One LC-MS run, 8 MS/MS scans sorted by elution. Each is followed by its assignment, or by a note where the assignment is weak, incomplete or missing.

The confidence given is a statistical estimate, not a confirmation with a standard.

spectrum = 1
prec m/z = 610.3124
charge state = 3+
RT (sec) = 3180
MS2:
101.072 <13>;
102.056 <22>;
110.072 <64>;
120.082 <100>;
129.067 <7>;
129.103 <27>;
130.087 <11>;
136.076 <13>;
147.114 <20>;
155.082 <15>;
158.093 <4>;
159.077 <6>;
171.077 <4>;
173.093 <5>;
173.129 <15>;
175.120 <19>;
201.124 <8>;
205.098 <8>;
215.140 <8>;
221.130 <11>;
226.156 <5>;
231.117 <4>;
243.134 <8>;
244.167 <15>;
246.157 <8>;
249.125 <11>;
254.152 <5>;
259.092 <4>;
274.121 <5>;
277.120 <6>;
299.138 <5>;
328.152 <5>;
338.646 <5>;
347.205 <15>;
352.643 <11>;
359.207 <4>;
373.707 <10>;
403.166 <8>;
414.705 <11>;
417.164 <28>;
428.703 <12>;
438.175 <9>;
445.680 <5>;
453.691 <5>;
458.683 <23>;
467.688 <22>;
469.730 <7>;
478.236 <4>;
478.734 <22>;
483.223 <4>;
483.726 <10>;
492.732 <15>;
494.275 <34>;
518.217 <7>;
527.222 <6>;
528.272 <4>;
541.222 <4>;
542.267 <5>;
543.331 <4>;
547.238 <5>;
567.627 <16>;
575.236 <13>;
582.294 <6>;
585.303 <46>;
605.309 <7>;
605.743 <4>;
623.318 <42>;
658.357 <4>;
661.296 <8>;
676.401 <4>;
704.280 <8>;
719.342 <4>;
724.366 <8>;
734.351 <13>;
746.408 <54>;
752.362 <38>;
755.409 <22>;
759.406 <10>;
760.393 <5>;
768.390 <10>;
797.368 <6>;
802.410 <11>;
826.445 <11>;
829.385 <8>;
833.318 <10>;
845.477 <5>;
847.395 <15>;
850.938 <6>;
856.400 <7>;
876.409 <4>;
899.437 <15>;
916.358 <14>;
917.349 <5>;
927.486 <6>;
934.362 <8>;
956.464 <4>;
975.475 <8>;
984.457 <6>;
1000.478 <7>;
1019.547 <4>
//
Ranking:
- GAPGVAADVSHVPTNSTVK and a sodium ion in place of a proton (+21.982 Da), position not fixed by the fragments	0.40
Fragment matches:
- y1, 147.11
- y7, 746.41
- y7^2+, 373.71
- y8, 845.48
- y14^2+, 724.37
- y16^2+, 802.41
- y17^2+, 850.94
- y17^3+, 567.63
- b2, 129.07
- b8, 661.30
- b10, 847.40
- b11, 984.46
- b11^2+, 492.73
- b12^2+, 542.27
- y1-H2O, 129.10
- y1-NH3, 130.09
- b10-H2O, 829.39
- b11-H2O^2+, 483.73
- a2, 101.07
- a11, 956.46
- int(PGV), 254.15
- Imm-H, 110.07

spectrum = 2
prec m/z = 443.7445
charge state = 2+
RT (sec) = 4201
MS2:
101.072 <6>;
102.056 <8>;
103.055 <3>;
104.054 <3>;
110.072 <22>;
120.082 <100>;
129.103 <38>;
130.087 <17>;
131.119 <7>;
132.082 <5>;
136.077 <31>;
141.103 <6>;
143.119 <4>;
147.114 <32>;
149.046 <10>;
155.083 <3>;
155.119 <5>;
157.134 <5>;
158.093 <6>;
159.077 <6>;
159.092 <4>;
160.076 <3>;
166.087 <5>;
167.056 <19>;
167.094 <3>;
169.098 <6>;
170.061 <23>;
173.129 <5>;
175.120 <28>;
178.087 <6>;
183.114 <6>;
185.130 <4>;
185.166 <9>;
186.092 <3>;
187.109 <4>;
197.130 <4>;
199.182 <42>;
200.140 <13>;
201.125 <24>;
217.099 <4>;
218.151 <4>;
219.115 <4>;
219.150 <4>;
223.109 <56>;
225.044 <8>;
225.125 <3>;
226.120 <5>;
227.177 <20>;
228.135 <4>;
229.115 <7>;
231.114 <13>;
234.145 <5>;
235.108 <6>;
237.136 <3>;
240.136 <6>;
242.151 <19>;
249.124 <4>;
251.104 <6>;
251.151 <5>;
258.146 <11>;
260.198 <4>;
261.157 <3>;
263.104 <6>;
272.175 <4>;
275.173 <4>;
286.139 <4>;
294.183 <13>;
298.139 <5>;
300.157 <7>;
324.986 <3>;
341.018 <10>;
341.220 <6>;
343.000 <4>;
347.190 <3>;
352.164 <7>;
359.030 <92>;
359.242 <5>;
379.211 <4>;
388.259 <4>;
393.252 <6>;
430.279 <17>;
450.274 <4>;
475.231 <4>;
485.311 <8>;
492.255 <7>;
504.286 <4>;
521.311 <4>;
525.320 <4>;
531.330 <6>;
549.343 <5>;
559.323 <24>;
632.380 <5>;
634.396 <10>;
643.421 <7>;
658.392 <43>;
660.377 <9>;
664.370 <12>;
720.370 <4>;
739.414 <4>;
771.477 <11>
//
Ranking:
- FDVHLQK	0.85
Source protein: M-AAA protease subunit (CAALFM_C200700WA, Q5AD10)
Species: Candida albicans
Fragment matches:
- y1, 147.11
- y2, 275.17
- y3, 388.26
- y4, 525.32
- y6, 739.41
- b2, 263.10
- y1-H2O, 129.10
- y1-NH3, 130.09
- y2-NH3, 258.15
- a2, 235.11
- Imm-Q, 101.07
- Imm-H, 110.07
- Imm-F, 120.08

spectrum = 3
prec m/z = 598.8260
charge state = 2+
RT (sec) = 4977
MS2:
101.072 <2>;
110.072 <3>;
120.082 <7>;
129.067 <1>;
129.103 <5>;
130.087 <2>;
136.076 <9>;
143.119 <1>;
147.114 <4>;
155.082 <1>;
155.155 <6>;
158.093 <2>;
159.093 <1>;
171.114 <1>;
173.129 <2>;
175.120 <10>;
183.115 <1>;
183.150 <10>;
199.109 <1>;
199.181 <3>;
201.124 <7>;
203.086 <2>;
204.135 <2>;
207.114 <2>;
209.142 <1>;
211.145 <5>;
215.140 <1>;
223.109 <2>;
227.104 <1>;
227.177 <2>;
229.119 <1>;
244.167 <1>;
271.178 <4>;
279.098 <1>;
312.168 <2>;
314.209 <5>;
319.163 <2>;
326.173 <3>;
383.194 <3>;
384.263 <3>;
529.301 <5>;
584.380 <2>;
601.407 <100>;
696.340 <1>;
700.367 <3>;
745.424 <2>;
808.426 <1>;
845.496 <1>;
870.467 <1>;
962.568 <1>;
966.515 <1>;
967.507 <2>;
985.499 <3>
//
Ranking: unassigned

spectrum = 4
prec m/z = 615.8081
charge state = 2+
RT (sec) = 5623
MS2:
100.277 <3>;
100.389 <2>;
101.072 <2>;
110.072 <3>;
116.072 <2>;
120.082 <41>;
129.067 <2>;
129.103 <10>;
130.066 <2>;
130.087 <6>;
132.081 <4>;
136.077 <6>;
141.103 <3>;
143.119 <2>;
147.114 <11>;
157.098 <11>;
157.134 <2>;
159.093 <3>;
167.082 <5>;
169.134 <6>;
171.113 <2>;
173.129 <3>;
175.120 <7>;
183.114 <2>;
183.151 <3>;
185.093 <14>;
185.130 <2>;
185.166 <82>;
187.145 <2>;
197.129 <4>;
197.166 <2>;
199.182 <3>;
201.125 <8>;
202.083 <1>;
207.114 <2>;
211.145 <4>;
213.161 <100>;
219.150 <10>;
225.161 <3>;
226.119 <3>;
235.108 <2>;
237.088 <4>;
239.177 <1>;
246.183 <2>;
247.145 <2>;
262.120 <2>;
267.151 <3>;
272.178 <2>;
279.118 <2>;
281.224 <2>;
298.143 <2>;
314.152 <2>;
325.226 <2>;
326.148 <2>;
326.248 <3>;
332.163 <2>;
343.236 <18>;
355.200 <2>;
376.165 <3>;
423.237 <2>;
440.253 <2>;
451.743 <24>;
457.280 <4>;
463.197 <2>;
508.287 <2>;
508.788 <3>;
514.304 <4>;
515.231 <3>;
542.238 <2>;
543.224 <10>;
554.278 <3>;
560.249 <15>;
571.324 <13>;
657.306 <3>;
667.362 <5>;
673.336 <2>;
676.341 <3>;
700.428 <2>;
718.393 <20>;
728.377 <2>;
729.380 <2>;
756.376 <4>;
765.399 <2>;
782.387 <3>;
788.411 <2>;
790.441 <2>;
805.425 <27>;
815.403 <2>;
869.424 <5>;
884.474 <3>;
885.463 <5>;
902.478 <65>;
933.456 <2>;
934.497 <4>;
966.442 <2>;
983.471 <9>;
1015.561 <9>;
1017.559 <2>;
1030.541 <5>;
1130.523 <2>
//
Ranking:
- VFNSDLMFTR as its M+1 isotope	0.90
Source protein: Mitofusin (FZO1, Q59P94)
Species: Candida albicans
Fragment matches:
- y1, 175.12
- y3, 423.24
- y4, 554.28
- y5, 667.36
- y6, 782.39
- y7, 869.42
- y8, 983.47
- b2, 247.15
- y8-NH3, 966.44
- a2, 219.15
- Imm-F, 120.08

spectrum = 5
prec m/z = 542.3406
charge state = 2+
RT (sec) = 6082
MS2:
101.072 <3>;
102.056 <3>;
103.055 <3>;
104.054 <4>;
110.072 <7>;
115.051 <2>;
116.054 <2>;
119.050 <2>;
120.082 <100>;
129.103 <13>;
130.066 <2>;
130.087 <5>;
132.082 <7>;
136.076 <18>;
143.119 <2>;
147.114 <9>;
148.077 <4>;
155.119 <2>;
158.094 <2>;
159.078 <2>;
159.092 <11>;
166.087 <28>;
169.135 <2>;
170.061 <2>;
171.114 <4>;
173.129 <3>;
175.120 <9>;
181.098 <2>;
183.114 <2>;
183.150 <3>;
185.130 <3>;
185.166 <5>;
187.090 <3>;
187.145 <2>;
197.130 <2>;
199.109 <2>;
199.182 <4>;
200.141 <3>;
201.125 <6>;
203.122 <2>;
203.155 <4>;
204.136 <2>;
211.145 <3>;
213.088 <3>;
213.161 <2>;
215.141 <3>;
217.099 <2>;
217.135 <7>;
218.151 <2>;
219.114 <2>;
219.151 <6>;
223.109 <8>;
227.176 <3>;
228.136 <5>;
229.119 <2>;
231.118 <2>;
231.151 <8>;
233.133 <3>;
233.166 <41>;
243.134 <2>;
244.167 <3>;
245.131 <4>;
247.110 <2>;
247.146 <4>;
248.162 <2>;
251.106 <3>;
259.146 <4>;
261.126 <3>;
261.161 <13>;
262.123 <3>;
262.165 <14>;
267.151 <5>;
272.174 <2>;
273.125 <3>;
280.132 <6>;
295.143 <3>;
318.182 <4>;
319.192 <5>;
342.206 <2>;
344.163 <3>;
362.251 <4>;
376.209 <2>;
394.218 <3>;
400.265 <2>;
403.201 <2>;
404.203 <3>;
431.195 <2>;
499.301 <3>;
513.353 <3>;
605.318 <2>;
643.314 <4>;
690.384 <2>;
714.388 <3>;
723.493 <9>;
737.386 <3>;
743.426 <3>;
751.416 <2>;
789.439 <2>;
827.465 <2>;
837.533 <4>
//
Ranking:
- VFNPLLKPR	0.65
Fragment matches:
- y1, 175.12
- y2, 272.17
- y3, 400.27
- y4, 513.35
- y6, 723.49
- y6^2+, 362.25
- y7, 837.53
- b2, 247.15
- y1-NH3, 158.09
- b3-NH3, 344.16
- a2, 219.15
- Imm-F, 120.08

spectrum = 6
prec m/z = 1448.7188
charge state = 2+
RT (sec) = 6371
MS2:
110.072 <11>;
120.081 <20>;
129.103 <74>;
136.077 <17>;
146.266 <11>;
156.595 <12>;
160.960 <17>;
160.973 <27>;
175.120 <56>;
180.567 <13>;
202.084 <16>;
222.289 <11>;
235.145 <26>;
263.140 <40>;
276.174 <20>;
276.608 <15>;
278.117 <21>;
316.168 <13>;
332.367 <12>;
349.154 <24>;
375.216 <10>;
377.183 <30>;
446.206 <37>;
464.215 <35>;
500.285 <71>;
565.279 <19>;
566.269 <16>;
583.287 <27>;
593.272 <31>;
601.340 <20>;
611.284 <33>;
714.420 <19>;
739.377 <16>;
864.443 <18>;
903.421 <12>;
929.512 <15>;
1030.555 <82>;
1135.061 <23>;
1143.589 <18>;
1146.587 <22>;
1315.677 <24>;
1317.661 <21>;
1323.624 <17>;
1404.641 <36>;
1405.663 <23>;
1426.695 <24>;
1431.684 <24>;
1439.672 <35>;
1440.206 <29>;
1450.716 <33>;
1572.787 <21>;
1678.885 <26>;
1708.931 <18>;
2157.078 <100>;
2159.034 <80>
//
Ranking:
- VYNSFKPMNLEEQGIDTSQLTPVER as its M+1 isotope	0.99
Source protein: S-adenosylmethionine permease GAP4 (GAP4, Q59WB3)
Species: Candida albicans
Fragment matches:
- y1, 175.12
- y4, 500.29
- y5, 601.34
- y6, 714.42
- y8, 929.51
- y9, 1030.56
- y12, 1315.68
- y14, 1572.79
- y19, 2157.08
- b2, 263.14
- b3, 377.18
- b4, 464.22
- b5, 611.28
- b6, 739.38
- b11, 1323.62
- y13-NH3, 1426.70
- b4-H2O, 446.21
- b5-H2O, 593.27
- a2, 235.15
- a5, 583.29
- int(NS), 202.08
- int(FK), 276.17
- int(YN), 278.12
- int(NSF), 349.15
- Imm-F, 120.08
- Imm-Y, 136.08

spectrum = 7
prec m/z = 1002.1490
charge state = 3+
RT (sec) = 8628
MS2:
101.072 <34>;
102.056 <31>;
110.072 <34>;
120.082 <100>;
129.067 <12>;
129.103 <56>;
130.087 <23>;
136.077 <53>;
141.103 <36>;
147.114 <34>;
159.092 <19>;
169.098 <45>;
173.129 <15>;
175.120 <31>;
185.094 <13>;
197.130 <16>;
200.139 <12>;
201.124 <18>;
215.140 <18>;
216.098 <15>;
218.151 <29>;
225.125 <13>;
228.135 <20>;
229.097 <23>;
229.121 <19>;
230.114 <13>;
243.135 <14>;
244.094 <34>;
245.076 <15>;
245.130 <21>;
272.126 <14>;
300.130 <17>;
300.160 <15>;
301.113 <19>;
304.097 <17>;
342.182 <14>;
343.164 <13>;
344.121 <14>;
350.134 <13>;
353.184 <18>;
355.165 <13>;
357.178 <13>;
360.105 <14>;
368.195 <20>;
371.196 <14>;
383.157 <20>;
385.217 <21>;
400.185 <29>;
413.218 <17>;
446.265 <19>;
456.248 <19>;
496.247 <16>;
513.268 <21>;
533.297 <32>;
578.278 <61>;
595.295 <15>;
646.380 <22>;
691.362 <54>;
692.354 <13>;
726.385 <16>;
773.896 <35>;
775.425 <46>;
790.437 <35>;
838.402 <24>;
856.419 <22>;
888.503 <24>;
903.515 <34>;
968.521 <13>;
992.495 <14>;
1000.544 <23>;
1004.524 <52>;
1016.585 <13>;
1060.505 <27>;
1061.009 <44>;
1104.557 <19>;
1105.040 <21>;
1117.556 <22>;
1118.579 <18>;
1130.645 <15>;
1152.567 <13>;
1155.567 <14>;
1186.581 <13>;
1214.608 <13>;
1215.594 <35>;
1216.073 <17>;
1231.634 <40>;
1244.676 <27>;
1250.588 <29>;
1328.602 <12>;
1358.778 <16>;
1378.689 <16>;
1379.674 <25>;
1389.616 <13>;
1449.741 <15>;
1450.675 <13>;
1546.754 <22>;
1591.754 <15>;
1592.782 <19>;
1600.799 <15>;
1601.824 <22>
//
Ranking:
- QGDVIVNEIEDDEPAFNNDIELSDLAK as its M+2 isotope	0.90
- QGDVIVN(deam)EIEDDEPAFNNDIELSDLAK as its M+1 isotope	0.05
A deamidated peptide is hard to tell from a heavier isotope of the unmodified one.
Source protein: Endoplasmic reticulum-Golgi intermediate compartment protein (ERV46, Q59X92)
Species: Candida albicans
Fragment matches for the first candidate:
- y1, 147.11
- y2, 218.15
- y4, 446.27
- y5, 533.30
- y6, 646.38
- y7, 775.43
- y8, 888.50
- y10, 1117.56
- y11, 1231.63
- y12, 1378.69
- y13, 1449.74
- y14, 1546.75
- y14^2+, 773.90
- y15^2+, 838.40
- b3, 301.11
- b4, 400.19
- b5, 513.27
- b7, 726.39
- b9, 968.52
- y1-H2O, 129.10
- y1-NH3, 130.09
- y2-H2O, 200.14
- y2-NH3, 201.12
- y11-NH3, 1214.61
- b4-NH3, 383.16
- b5-NH3, 496.25
- a1, 101.07
- int(GDV), 272.13
- int(DLA), 300.16
- int(VNE), 343.16
- int(NND), 344.12
- int(NEI), 357.18
- int(EDD), 360.11
- int(IVNE), 456.25
- Imm-E, 102.06
- Imm-F, 120.08

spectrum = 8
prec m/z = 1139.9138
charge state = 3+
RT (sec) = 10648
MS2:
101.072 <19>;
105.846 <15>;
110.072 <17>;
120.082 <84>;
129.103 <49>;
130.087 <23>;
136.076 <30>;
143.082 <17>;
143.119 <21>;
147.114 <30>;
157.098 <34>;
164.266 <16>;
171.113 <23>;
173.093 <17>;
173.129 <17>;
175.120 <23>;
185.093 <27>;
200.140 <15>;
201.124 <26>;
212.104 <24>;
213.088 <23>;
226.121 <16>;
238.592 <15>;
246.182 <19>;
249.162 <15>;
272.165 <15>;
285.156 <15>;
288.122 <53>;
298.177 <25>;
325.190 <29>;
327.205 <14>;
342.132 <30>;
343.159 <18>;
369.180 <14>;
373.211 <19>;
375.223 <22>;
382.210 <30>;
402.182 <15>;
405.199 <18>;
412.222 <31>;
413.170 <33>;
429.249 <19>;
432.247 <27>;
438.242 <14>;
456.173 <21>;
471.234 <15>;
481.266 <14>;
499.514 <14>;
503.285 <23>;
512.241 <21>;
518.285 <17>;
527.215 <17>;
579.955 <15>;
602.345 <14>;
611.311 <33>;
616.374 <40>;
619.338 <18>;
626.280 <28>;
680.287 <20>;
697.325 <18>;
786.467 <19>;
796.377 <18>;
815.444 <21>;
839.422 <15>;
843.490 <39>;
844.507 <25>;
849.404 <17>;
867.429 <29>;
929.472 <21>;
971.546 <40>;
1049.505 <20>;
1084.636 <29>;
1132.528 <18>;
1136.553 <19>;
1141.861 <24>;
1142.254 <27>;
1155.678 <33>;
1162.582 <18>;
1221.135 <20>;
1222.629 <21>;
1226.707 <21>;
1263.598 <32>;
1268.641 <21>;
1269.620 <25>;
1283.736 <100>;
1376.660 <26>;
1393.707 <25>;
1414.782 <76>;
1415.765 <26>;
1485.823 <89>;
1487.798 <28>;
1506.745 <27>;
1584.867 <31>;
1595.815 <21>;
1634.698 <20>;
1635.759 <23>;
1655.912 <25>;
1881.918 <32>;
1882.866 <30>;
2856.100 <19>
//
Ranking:
- SPINQASLESIFASAFVIC(cam)LDSHNPVTIEEK as its M+1 isotope	0.70
- SPINQASLESIFASAFVIC(cam)LDSHN(deam)PVTIEEK	0.15
A deamidated peptide is hard to tell from a heavier isotope of the unmodified one.
Source protein: Carnitine O-acetyltransferase, mitochondrial (CAT2, Q5AMQ5)
Species: Candida albicans
Fragment matches for the first candidate:
- y1, 147.11
- y3, 405.20
- y4, 518.29
- y5, 619.34
- y7, 815.44
- b2, 185.09
- b3, 298.18
- b4, 412.22
- b6, 611.31
- b28^2+, 1506.75
- y1-H2O, 129.10
- y1-NH3, 130.09
- y9-NH3, 1049.51
- y10-NH3, 1136.55
- a2, 157.10
- Imm-Q, 101.07
- Imm-H, 110.07
- Imm-F, 120.08

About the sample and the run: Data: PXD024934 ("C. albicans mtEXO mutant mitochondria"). Species of origin: Candida albicans. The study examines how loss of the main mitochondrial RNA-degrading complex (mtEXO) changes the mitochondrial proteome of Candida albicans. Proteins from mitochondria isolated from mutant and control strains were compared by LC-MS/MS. Sample details: material: isolated mitochondria; extract: FASP trypsin digest. Proteolytic enzyme: trypsin. Which instrument and fragmentation? LTQ Orbitrap Elite and HCD.